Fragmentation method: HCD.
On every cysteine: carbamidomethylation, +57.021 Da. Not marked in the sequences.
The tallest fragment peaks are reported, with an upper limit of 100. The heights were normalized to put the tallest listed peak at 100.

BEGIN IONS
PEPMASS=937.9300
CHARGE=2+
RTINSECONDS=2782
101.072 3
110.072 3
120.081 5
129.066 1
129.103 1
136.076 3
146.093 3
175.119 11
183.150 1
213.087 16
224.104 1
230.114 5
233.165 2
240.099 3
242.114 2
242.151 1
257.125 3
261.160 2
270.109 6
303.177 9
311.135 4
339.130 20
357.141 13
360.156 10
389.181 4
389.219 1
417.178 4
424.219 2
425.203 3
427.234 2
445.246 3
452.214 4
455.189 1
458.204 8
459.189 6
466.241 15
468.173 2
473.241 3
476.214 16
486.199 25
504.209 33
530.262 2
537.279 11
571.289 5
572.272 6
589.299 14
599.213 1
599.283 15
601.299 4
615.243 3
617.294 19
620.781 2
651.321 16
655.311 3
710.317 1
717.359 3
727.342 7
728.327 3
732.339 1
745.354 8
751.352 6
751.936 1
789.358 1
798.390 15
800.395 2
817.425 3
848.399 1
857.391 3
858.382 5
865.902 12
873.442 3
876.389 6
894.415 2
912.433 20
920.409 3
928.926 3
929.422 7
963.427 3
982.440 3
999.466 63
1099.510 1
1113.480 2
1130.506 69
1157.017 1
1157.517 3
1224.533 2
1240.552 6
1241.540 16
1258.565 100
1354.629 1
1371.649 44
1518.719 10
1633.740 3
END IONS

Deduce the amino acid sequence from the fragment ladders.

The neutral mass of the precursor (m/z 937.9300, 2+) is 1873.845 Da.

y ladder (C-terminus first), start = water + proton (19.018):
y1 175.119: +156.101 = R
y2 303.177: +128.058 = Q
y3 466.241: +163.064 = Y
y4 537.279: +71.038 = A
y5 651.321: +114.042 = N
y6 798.390: +147.069 = F
y7 912.433: +114.043 = N
y8 999.466: +87.033 = S
y9 1130.506: +131.040 = M
y10 1258.565: +128.059 = Q
y11 1371.649: +113.084 = L/I
y12 1518.719: +147.070 = F
y13 1633.740: +115.021 = D
From the final y ion to the full peptide (MH+): 241.11 = unidentified residues

The b ladder begins at 1.007 (a proton) and is read from the N-terminus:
b 242.114: +241.107 = unidentified residues
b 357.141: +115.027 = D
b 504.209: +147.068 = F
b 617.294: +113.085 = L/I
b 745.354: +128.060 = Q
b 876.389: +131.035 = M
b 963.427: +87.038 = S
b 1224.533: +261.106 = possibly F + N

Reading, N- to C-terminus: {241.107}DFLQMSNFNAYQR (unresolved stretches are given as masses). Read L as L or I.

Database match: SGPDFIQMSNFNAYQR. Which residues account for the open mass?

241.107 = SGP (calculated 241.106)
The peptide's calculated mass is 1873.842 Da.

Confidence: 99%
Peak labels: 175.119 y1, 303.177 y2, 466.241 y3, 537.279 y4, 651.321 y5, 798.390 y6, 912.433 y7, 999.466 y8, 1130.506 y9, 1258.565 y10, 1371.649 y11, 1518.719 y12, 1633.740 y13, 865.902 y14^2, 894.415 y15^2, 242.114 b3, 357.141 b4, 504.209 b5, 617.294 b6, 745.354 b7, 876.389 b8, 963.427 b9, 1224.533 b11, 982.440 y8-17, 1113.480 y9-17, 1240.552 y10-18, 1241.540 y10-17, 620.781 y10-18^2, 1354.629 y11-17, 751.352 y12-17^2, 857.391 y14-17^2, 224.104 b3-18, 339.130 b4-18, 486.199 b5-18, 599.283 b6-18, 727.342 b7-18, 728.327 b7-17, 858.382 b8-18, 476.214 a5, 589.299 a6, 717.359 a7, 848.399 a8, 928.926 prec-18^2, 929.422 prec-17^2, 213.087 int. PD, 233.165 int. FI-28, 242.151 int. IQ, 261.160 int. FI, 270.109 int. GPD, 360.156 int. PDF, 389.219 int. FIQ, 417.178 int. GPDF, 473.241 int. PDFI, 601.299 int. PDFIQ, 732.339 int. PDFIQM, 101.072 Imm-Q, 120.081 Imm-F, 136.076 Imm-Y